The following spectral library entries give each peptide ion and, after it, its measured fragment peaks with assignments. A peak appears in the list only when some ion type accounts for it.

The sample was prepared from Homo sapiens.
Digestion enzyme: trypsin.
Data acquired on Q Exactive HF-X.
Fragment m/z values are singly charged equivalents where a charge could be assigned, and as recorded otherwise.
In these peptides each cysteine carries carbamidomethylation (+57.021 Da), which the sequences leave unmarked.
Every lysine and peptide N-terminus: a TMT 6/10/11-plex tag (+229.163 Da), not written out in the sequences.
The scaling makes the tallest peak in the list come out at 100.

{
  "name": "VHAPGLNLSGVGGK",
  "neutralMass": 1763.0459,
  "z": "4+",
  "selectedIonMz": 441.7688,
  "moz": [110.071,115.050,155.081,217.152,228.135,230.170,233.652,268.165,301.244,317.697,329.238,376.276,382.208,433.297,466.298,490.319,509.340,537.335,646.409,691.409,776.498,804.493,890.542,900.527,918.536,1003.626,1031.621,1100.641],
  "int": [37.7,4.5,11.8,11.1,4.0,33.2,4.4,4.4,9.2,4.4,50.6,99.8,17.7,23.0,29.3,98.9,4.1,67.1,7.5,57.0,37.2,36.5,15.2,3.8,100.0,6.1,9.6,10.7],
  "ann": ["H immonium","GG internal","PG internal","y2++","LN internal","intact tag","b2++","PGL internal","a1","b4++","b1","y1","PGLN internal","y2","b2","y3","a3","b3","y5","b5","a6","b6","a7","b7-H2O","b7","a8","b8","b9-H2O"]
}
Conf.: very strong

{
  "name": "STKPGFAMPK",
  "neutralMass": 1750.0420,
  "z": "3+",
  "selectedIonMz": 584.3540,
  "moz": [104.053,120.081,230.170,317.205,373.187,376.276,418.250,473.329,604.370,675.408,747.513,775.508,929.582,976.551,1048.658,1076.652,1119.694,1147.689,1250.734,1278.730,1333.807,1751.051],
  "int": [6.0,4.9,63.0,8.9,3.6,16.2,3.0,50.9,7.5,6.6,14.9,15.5,7.1,20.1,21.2,19.5,11.0,37.4,7.6,20.7,5.6,100.0],
  "ann": ["M immonium","F immonium","intact tag","b1","PGFA internal","y1","b2","y2","y3","y4","a3","b3","b5","y7","a6","b6","a7","b7","a8","b8","y8","precursor"]
}
Conf.: very strong

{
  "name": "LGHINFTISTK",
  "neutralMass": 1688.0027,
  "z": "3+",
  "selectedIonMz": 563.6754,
  "moz": [110.071,120.081,228.135,230.170,234.124,262.119,343.253,376.276,400.276,477.324,497.787,509.340,537.335,622.425,650.419,677.440,736.467,764.462,778.488],
  "int": [88.9,30.1,6.0,68.6,8.9,6.4,6.7,81.5,30.4,30.5,6.8,61.4,41.6,14.6,33.0,29.4,10.7,100.0,19.3],
  "ann": ["H immonium","F immonium","IN internal","intact tag","NF-CO internal","NF internal","b1","y1","b2","y2","b7-H2O++","a3","b3","a4","b4","y4","a5","b5","y5"]
}
Conf.: very strong